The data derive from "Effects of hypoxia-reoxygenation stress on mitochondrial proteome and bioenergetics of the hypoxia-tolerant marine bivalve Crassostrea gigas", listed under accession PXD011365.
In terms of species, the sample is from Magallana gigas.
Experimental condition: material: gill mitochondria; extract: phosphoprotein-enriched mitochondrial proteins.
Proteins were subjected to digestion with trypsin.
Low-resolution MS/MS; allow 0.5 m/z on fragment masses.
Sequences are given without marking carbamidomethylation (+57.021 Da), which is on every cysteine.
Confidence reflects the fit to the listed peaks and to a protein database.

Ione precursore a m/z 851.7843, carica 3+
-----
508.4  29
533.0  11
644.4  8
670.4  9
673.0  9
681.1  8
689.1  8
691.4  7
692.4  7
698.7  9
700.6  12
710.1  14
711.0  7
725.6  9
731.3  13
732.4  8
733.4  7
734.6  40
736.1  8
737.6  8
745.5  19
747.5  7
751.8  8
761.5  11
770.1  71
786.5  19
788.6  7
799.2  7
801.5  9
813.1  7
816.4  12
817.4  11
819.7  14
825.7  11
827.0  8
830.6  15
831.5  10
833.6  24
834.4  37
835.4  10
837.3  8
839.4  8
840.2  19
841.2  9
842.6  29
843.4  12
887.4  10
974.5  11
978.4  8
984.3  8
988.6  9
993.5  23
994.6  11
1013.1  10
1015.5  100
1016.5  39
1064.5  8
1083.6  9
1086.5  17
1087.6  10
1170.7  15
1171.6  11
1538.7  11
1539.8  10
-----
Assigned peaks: 1015.5 is y9, 770.1 is b17^2+, 734.6 is b16^2+, 1016.5 is y9 13C, 508.4 is y9^2+, 1086.5 is y10, 700.6 is y14^2+, 974.5 is b21^2+, 1538.7 is b17, 1013.1 is y21^2+, 1087.6 is y10 13C, 1539.8 is b17 13C, 698.7 is b15^2+, 670.4 is b14^2+, 725.6 is b16-H2O^2+, 1083.6 is b11, 736.1 is y15^2+, 839.4 is b9-NH3
Sequence: VSQLTGGNVQVAQGGAAPPLTMDTIK (60%)
Measured neutral mass: 2552.331 Da